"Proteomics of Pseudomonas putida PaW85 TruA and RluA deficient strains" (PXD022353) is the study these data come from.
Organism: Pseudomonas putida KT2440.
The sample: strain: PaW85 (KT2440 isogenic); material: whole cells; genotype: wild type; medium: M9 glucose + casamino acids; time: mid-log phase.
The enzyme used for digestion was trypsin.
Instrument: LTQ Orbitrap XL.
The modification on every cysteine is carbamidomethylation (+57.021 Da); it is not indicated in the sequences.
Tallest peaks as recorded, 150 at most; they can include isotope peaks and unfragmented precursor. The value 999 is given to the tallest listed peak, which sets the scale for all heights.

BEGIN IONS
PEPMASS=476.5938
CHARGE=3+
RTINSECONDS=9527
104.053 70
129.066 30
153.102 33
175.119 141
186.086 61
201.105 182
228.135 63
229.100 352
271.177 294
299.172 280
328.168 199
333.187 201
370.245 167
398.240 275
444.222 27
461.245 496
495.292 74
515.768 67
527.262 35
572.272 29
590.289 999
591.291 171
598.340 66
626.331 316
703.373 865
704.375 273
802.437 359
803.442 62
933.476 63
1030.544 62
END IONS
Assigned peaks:
175.119 → y1 +R
333.187 → y3 +SA
461.245 → y4 +Q
590.289 → y5 +E
703.373 → y6 +I
802.437 → y7 +V
933.476 → y8 +M
1030.544 → y9 +P
515.768 → y9 2+
129.066 → b2 +AG
186.086 → b3 +G
299.172 → b4 +L
398.240 → b5 +V
495.292 → b6 +P
626.331 → b7 +M
444.222 → y4-NH3
572.272 → y5-H2O
271.177 → a4
370.245 → a5
598.340 → a7
201.105 → internal-PM-CO
228.135 → internal-GGL
229.100 → internal-PM
328.168 → internal-VPM
104.053 → imm M
591.291 → y5 13C
704.375 → y6 13C
803.442 → y7 13C
Proposed peptides:
- AGGLVPMVIEQSAR: 0.99
Modified residues: none; Chemical formula: C61H106N18O19S; Error: -0.5 ppm; Cleavage: one end was not made by the enzyme; Order not fixed by the main ion series: A1-G2, S12-A13